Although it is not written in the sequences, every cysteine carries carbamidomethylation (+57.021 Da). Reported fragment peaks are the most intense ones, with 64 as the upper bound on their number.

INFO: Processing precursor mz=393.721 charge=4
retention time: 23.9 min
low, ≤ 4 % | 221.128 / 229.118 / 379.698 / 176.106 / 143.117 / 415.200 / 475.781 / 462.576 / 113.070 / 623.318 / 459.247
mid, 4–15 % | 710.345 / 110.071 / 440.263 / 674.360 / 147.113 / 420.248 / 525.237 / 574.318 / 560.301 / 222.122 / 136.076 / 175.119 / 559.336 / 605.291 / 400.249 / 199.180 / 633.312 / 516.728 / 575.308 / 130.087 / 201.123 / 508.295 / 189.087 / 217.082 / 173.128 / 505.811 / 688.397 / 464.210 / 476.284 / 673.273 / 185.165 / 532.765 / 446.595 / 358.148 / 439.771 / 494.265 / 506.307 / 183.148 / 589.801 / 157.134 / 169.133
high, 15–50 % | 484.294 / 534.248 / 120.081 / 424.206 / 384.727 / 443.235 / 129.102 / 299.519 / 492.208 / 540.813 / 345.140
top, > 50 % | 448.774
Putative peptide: SEQFLAPVGRSRPK [99%]
Modified residues: none | Calculated mass: 1570.8580 Da | Explained intensity: 46% | Bonds covered: 7 of 13 | Neutral mass: 1570.855 Da | Residues whose order the peaks leave open: S1-E2, V8-P13
Marked peaks: immonium F = 120.08, y1-18 = 129.10, y1-17 = 130.09, y1 = 147.11, a2 = 189.09, b2 = 217.08, y8(3+) = 299.52, b3 = 345.14, y7(2+) = 400.25, y8-18(2+) = 439.77, y8-17(2+) = 440.26, y8(2+) = 448.77, a4 = 464.21, y9-17(2+) = 475.78, y9(2+) = 484.29, b4 = 492.21, b5 = 605.29

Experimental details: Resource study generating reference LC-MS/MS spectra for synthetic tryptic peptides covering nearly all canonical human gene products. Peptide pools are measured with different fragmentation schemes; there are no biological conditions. Conditions of this sample: run type: standard. Fragmentation: HCD. Material: synthetic peptides.